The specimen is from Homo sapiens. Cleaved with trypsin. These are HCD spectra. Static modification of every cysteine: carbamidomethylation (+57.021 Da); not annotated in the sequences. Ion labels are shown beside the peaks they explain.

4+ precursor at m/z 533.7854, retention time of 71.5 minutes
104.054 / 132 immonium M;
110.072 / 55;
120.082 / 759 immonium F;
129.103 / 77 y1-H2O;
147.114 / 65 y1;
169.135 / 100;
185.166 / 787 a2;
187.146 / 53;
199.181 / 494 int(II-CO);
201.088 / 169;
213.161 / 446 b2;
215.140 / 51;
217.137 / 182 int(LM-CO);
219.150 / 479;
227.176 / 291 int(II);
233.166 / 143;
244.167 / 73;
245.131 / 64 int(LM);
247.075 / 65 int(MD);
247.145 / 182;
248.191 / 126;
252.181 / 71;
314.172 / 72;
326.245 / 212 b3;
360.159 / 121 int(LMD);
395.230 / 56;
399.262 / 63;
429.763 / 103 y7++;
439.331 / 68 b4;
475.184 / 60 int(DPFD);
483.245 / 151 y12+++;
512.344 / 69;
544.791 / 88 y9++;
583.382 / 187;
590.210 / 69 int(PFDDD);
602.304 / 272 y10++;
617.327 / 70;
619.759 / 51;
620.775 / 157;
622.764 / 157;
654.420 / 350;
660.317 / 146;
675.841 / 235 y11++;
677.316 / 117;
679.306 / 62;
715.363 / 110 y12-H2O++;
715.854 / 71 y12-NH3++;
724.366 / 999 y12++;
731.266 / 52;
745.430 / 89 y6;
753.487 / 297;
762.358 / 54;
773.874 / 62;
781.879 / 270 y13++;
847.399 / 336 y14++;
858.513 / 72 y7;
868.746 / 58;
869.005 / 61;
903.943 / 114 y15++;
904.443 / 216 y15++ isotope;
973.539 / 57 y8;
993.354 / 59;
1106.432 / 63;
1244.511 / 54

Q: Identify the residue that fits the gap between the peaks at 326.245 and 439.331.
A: The interval measures 113.086 and matches leucine or isoleucine (L/I), residue mass 113.084.

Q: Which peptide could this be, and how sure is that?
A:
* VIILMDPFDDDLKQRGEK (confident)

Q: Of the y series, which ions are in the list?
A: y1, y6, y7, y8, y9, y10, y11, y12, y13, y14 and y15.